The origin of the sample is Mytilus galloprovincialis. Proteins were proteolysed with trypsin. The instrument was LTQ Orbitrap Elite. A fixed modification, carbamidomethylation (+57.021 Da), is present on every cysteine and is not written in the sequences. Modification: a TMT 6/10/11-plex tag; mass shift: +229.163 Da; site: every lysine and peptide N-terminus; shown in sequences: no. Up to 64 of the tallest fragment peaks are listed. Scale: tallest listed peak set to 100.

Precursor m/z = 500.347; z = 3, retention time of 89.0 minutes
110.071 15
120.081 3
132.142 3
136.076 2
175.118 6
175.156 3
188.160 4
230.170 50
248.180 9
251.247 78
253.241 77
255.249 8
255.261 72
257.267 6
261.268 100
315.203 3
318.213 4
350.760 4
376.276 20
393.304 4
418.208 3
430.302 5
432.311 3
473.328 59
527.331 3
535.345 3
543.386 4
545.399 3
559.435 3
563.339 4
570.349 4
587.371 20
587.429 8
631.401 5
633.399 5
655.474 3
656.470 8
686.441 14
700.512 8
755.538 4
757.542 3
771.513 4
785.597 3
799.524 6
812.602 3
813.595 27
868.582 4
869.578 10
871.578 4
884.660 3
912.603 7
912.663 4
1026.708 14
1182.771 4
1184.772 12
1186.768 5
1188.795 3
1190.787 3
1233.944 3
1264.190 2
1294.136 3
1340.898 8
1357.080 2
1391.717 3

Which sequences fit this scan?
KLLVNPK
Estimated confidence: 0.99

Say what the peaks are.
230.17 → tag ion
350.76 → b2^2+
376.28 → y1
473.33 → y2
559.44 → a1
570.35 → y3-17
587.37 → y3
587.43 → b1
686.44 → y4
700.51 → b2
785.60 → a3
799.52 → y5
813.60 → b3
912.60 → y6
912.66 → b4
1026.71 → b5